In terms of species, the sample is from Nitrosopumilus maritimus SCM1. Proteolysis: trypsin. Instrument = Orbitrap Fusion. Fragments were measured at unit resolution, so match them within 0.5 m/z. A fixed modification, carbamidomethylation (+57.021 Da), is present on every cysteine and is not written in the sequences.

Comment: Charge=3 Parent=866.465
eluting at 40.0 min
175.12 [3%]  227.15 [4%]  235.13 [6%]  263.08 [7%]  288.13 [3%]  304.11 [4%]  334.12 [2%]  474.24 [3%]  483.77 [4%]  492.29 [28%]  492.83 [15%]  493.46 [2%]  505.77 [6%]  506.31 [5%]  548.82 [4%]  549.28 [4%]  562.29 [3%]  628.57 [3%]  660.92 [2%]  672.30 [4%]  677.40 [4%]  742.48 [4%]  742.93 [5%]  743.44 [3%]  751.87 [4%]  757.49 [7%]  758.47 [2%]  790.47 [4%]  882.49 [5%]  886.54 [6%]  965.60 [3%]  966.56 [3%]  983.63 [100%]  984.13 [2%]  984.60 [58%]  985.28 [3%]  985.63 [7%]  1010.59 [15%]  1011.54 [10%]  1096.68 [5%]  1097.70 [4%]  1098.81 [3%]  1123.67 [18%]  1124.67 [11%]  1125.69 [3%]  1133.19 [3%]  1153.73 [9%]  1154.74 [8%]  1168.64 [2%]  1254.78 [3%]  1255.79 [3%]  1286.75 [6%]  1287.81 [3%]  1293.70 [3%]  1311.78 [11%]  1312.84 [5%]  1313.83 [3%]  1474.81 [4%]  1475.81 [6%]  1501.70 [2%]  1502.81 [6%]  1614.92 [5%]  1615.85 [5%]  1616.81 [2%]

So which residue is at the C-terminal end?
That is arginine (R).

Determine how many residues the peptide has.
The peptide is 23 residues long.

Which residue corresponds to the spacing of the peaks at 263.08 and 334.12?
Gap: 71.04 | Match: alanine (A) | Residue mass: 71.04

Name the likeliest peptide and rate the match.
VYAPSHNLQIYGTGLPEENLILR, probability 0.99

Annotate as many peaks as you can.
175.12 [y1], 288.13 [y2], 757.49 [y6], 886.54 [y7], 983.63 [y8], 492.29 [y8²⁺], 1096.68 [y9], 548.82 [y9²⁺], 1153.73 [y10], 1254.78 [y11], 1311.78 [y12], 1474.81 [y13], 263.08 [b2], 334.12 [b3], 882.49 [b8], 1010.59 [b9], 505.77 [b9²⁺], 1123.67 [b10], 1286.75 [b11], 672.30 [b12²⁺], 1501.70 [b14], 1614.92 [b15], 965.60 [y8-H2O], 966.56 [y8-NH3], 742.48 [b14-H2O²⁺], 235.13 [a2], 758.47 [y6 isotope], 1011.54 [b9 isotope], 1097.70 [y9 isotope], 1124.67 [b10 isotope], 1154.74 [y10 isotope], 1255.79 [y11 isotope], 1287.81 [b11 isotope], 1312.84 [y12 isotope], 1615.85 [b15 isotope]